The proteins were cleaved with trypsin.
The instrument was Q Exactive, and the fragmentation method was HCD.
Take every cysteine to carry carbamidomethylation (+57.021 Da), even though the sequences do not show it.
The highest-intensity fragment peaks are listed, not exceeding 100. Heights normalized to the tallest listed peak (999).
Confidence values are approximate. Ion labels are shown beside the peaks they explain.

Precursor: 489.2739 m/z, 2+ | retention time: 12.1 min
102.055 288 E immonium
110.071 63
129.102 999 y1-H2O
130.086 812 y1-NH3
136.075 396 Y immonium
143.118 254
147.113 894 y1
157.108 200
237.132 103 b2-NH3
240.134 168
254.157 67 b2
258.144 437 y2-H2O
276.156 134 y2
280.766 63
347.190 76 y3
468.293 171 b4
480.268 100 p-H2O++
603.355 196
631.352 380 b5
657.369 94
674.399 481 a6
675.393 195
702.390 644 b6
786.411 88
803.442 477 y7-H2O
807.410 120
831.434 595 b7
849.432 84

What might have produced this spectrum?
RPLTYAEK, 98%

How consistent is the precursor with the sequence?
The deviation from the calculated m/z of 489.2744 is -1.0 ppm.

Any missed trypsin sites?
None present.

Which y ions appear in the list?
y1, y2 and y3.

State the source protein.
Aconitate hydratase, mitochondrial (DASC09_030410, A0AAV5QMB7, Saccharomycopsis crataegensis), residues 62 to 69.